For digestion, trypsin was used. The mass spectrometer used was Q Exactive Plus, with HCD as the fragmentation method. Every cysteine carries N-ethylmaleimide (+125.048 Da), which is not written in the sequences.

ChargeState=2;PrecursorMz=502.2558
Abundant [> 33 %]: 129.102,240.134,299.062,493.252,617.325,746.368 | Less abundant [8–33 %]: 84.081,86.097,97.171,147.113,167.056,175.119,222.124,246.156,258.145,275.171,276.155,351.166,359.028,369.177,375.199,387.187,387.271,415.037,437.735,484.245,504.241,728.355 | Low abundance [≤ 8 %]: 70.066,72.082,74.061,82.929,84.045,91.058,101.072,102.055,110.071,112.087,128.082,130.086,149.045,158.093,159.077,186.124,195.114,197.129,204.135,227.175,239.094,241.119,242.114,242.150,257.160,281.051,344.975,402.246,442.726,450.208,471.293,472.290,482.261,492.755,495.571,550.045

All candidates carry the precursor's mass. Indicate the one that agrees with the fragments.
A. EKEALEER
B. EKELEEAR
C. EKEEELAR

B fits best. Matched b and y ions by option: 6 for A, 9 for B and 7 for C.

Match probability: 99%
Ions assigned: imm E-H2O at 84.045 | imm K-NH3 at 84.081 | imm L/I at 86.097 | a1 at 102.055 | imm R-NH3 at 112.087 | y1-NH3 at 158.093 | y1 at 175.119 | b2-H2O at 240.134 | b2-NH3 at 241.119 | y2 at 246.156 | b2 at 258.145 | b3-H2O at 369.177 | y3 at 375.199 | b3 at 387.187 | y7 2+ at 437.735 | b4-H2O at 482.261 | precursor-H2O 2+ at 493.252 | y4 at 504.241 | y5 at 617.325 | y6-H2O at 728.355 | y6 at 746.368